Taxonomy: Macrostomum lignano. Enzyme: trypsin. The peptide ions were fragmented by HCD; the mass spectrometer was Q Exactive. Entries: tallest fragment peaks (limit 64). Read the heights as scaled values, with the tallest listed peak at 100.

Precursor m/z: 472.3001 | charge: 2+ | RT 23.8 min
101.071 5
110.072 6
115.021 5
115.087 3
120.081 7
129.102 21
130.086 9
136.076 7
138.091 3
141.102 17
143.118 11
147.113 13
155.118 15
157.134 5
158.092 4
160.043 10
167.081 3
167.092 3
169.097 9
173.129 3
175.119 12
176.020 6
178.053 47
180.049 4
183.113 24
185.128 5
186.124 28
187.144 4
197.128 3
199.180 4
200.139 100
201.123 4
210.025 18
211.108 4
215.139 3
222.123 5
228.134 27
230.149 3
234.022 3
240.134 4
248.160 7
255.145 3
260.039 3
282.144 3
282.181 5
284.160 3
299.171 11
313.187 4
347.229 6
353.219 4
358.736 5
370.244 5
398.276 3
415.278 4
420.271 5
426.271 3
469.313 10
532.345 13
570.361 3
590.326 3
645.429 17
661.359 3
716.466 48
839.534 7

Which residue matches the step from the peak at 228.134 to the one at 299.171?
Between the peaks lies a gap of 71.037, matching alanine (A), for which the residue mass is 71.037.

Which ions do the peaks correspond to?
147.113: y1 +K, 248.160: y2 +T, 347.229: y3 +V, 532.345: y4 +K[Carbamidomethyl], 645.429: y5 +L, 716.466: y6 +A, 358.736: y6²⁺, 415.278: y7²⁺ +L, 228.134: b2 +NL, 299.171: b3 +A, 129.102: y1-H2O, 130.086: y1-NH3, 230.149: y2-H2O, 211.108: b2-NH3, 282.144: b3-NH3, 200.139: a2, 157.134: int LA-CO, 173.129: int VT-CO, 183.113: int VT-H2O, 185.128: int LA, 201.123: int VT, 370.244: int ALK[Carbamidomethyl], 398.276: int LK[Carbamidomethyl]V, 469.313: int ALK[Carbamidomethyl]V

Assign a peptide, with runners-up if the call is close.
NLALK[Carbamidomethyl]VTK
P(correct): 90%

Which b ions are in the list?
b2 and b3.